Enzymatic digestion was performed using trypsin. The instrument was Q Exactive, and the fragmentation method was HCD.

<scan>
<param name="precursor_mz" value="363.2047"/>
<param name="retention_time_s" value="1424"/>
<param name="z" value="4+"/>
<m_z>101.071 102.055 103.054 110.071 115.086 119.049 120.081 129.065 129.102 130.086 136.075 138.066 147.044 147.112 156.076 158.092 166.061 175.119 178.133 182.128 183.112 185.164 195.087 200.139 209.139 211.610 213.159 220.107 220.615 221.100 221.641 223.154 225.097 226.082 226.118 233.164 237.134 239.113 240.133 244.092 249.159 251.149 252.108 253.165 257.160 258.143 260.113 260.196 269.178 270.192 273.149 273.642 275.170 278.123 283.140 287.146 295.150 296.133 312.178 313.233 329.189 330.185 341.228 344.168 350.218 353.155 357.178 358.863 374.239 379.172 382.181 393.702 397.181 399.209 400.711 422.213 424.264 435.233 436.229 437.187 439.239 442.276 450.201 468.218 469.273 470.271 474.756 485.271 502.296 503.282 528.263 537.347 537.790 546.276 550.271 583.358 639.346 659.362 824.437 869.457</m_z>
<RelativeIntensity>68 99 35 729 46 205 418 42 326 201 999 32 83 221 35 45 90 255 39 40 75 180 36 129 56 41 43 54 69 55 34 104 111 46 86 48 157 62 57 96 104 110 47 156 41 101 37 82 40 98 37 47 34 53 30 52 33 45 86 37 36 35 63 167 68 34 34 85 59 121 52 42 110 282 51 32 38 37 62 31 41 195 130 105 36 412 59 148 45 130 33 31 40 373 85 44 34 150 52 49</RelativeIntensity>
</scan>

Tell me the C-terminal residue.
It is lysine (K).

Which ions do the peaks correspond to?
imm. Y 136.075, imm. H 110.071, y1-H2O+ 129.102, y1+ 147.112, y1-NH3+ 130.086, y4-NH3+ 485.271, a2+ 249.159, y2-NH3+ 258.143, y9+++ 358.863, imm. Q 101.071, int IVH 350.218, int HLGQ 436.229, b8++ 474.756, y7+ 824.437, y4+ 502.296, y2-H2O+ 257.160, y9++ 537.790, b11+++ 435.233, y2+ 275.170, y5+ 639.346, int GQHN 437.187

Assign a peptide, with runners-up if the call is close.
1. YIVHLGQHNLQK 0.99
Further peaks fit a co-eluting peptide: LRAEIENIK (3+, m/z 362.55): y2+ 260.196, b2+ 270.192, b3+ 341.228, y3+ 374.239, b4+ 470.271, y4+ 503.282, b5+ 583.358